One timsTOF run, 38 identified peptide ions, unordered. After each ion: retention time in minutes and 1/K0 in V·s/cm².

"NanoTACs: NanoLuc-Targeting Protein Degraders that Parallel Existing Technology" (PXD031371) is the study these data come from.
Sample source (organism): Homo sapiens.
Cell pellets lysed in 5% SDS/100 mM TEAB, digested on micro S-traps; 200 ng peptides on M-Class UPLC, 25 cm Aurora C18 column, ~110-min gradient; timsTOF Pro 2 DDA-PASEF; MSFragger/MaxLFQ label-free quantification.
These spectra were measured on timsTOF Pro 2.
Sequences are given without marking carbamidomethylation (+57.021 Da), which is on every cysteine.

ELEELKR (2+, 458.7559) RT 14.1 min; 1/K0 = 0.786
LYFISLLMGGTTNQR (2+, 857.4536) RT 109.4 min; 1/K0 = 1.061
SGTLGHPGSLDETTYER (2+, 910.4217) RT 51.1 min; 1/K0 = 1.072
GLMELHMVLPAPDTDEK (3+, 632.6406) RT 91.1 min; 1/K0 = 0.824
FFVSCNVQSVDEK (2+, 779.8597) RT 67.1 min; 1/K0 = 0.986
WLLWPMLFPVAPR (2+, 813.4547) RT 118.4 min; 1/K0 = 1.015
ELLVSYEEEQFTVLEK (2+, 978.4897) RT 100.1 min; 1/K0 = 1.165
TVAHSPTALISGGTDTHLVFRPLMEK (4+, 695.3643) RT 87.5 min; 1/K0 = 0.940
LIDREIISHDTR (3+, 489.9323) RT 45.2 min; 1/K0 = 0.783
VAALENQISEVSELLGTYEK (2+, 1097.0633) RT 108.8 min; 1/K0 = 1.213
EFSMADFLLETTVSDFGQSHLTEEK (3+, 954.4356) RT 112.5 min; 1/K0 = 1.063
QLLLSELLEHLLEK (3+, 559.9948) RT 115.7 min; 1/K0 = 0.844
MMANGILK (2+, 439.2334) RT 52.1 min; 1/K0 = 0.784
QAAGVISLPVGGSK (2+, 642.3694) RT 68.2 min; 1/K0 = 0.906
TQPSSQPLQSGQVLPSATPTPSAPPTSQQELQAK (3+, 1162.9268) RT 79.2 min; 1/K0 = 1.062
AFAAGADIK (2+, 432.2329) RT 43.3 min; 1/K0 = 0.753
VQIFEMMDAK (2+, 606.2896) RT 85.4 min; 1/K0 = 0.911
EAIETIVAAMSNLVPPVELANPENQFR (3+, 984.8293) RT 118.4 min; 1/K0 = 1.010
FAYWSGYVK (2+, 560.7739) RT 76.3 min; 1/K0 = 0.884
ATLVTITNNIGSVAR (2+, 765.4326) RT 82.2 min; 1/K0 = 0.992
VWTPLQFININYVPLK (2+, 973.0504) RT 114.1 min; 1/K0 = 1.158
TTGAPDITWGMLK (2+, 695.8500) RT 44.4 min; 1/K0 = 0.948
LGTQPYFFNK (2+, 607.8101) RT 69.7 min; 1/K0 = 0.890
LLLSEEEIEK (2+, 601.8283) RT 67.9 min; 1/K0 = 0.904
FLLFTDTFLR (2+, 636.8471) RT 108.4 min; 1/K0 = 0.931
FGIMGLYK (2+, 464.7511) RT 82.5 min; 1/K0 = 0.792
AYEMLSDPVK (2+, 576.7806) RT 64.2 min; 1/K0 = 0.875
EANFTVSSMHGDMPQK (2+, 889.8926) RT 56.6 min; 1/K0 = 1.075
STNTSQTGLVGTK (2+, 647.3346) RT 35.0 min; 1/K0 = 0.903
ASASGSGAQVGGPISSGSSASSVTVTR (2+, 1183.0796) RT 57.8 min; 1/K0 = 1.198
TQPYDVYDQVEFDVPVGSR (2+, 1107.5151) RT 94.9 min; 1/K0 = 1.177
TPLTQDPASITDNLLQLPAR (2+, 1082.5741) RT 102.3 min; 1/K0 = 1.201
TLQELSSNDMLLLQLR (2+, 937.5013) RT 102.7 min; 1/K0 = 1.111
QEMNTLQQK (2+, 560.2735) RT 32.5 min; 1/K0 = 0.845
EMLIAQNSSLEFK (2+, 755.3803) RT 82.1 min; 1/K0 = 0.996
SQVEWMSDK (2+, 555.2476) RT 50.2 min; 1/K0 = 0.851
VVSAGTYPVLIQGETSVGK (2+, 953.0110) RT 81.1 min; 1/K0 = 1.106
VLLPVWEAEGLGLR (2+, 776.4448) RT 104.8 min; 1/K0 = 1.027